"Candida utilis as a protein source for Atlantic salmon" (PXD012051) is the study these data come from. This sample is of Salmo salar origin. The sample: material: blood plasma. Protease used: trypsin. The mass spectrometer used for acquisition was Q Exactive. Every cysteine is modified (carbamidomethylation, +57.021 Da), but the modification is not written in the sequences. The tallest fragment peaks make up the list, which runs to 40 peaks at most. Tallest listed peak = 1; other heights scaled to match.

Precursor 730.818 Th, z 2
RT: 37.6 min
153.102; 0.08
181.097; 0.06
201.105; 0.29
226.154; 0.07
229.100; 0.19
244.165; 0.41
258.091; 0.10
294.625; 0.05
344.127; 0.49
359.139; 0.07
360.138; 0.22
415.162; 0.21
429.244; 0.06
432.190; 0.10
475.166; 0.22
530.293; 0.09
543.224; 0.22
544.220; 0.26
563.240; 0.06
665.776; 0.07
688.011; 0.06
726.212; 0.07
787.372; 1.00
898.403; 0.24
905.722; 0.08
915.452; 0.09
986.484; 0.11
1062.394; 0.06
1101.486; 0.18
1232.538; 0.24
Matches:
1) MPMDAQPCTGQPK | 99%
Modifications: only the fixed ones | Molecular formula: C59H97N17O20S3 | Matched intensity: 86% | Bond coverage: 7 of 12 | From protein: Protein AMBP (AMBP, B5XD04) | Protein positions: 295-307 | Observed mass: 1459.621 Da | Stretches of unproven order: M1-P2, A5-Q6, P7-C8, G10-Q11, P12-K13
Explained peaks:
y7	787.372
internal PMD	344.127
y2	244.165
a2	201.105
internal PCTGQ	544.220
y11	1232.538
y8-17	898.403
b3	360.138
internal PMDAQ	543.224
b4	475.166
internal PMDA	415.162
b2	229.100
y10	1101.486
y9	986.484
internal PC	258.091
y5	530.293
y2-18	226.154
internal PCT	359.139
y4	429.244